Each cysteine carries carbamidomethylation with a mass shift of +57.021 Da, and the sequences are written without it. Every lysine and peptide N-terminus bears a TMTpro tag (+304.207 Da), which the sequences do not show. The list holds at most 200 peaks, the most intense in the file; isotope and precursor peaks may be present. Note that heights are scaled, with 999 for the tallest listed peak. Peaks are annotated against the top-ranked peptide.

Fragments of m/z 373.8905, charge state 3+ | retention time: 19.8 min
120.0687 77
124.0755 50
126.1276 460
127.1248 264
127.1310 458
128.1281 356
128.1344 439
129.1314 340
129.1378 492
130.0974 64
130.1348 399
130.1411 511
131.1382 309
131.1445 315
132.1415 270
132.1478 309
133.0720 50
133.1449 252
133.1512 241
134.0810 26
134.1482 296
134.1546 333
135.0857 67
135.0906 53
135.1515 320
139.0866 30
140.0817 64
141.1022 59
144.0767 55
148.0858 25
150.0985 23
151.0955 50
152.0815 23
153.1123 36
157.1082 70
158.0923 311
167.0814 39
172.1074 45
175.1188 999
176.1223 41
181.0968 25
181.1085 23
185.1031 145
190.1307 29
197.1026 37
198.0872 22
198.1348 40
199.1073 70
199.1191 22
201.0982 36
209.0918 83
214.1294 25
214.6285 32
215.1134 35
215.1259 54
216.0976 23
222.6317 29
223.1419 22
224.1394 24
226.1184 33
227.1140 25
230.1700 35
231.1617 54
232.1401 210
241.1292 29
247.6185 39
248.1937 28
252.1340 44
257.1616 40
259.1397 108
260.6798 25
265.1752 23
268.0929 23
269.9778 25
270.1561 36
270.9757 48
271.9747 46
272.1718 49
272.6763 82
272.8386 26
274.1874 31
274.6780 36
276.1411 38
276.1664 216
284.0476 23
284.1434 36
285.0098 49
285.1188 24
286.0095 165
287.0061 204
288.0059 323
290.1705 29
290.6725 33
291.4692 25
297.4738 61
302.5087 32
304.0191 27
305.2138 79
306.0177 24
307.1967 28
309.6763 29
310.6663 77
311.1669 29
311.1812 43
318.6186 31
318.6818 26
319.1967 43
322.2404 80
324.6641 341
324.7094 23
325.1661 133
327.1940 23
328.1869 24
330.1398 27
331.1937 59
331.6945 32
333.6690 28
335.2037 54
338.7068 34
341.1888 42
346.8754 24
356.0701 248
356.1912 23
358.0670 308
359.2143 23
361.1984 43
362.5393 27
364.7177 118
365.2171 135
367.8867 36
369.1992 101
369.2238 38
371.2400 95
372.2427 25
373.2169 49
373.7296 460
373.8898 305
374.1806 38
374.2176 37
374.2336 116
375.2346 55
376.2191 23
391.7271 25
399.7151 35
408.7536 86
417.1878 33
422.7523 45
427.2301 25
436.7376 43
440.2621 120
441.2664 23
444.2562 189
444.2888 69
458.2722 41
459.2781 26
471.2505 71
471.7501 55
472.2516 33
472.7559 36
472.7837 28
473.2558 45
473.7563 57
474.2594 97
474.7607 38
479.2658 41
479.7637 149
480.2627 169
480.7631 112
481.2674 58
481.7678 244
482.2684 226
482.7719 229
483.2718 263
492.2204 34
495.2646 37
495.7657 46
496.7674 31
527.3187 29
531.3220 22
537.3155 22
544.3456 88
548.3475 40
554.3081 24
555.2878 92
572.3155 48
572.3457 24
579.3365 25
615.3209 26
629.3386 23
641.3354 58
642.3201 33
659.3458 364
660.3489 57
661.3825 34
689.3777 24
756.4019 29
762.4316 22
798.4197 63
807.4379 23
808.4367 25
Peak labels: y1 +R 175.1188, y2 +T 276.1664, y4 +S(-h2o)V 444.2562, y4++ 222.6317, y5 +Q 572.3155, y6 +S 659.3458, b1++ +R 231.1617, b2 +S 548.3475, b2++ 274.6780, b3++ +Q 338.7068, b5++ +S(-h2o)V 422.7523, y1-H2O 157.1082, y1-NH3 158.0923, y2-NH3 259.1397, y4-NH3 427.2301, y5-H2O 554.3081, y5-NH3 555.2878, y6-H2O 641.3354, y6-NH3 642.3201, b2-NH3 531.3220, parent-H2O+++ 367.8867, parent+++ 373.8898, internal SQS(-h2o) 285.1188, intact tag 305.2138, reporter ion 126.1276, reporter ion 127.1248, reporter ion 127.1310, reporter ion 128.1281, reporter ion 128.1344, reporter ion 129.1314, reporter ion 129.1378, reporter ion 130.1348, reporter ion 130.1411, reporter ion 131.1382, reporter ion 131.1445, reporter ion 132.1415, reporter ion 132.1478, reporter ion 133.1449, reporter ion 133.1512, reporter ion 134.1482, reporter ion 134.1546, reporter ion 135.1515, y1 iso1 176.1223, y6 iso1 660.3489
Likeliest peptide: RSQS(-h2o)VTR, probability 0.90
Elemental formula: C40[13C]7H83N15[15N]2O14 | Monoisotopic mass: 1118.6481 Da | Precursor mass error: +1.4 ppm | Matched intensity: 50% | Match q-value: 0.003 | Organism: Homo sapiens | Order not shown by the fragments: S4-V5

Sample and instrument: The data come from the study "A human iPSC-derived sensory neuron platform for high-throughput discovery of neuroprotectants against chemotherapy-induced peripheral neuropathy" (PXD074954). Taxonomy: Homo sapiens. Recorded for this sample: run type: fraction series; extract: Fe-NTA phosphopeptide enrichment; fraction: 21. Proteins were subjected to digestion with trypsin. Which instrument and fragmentation? Orbitrap Ascend and HCD.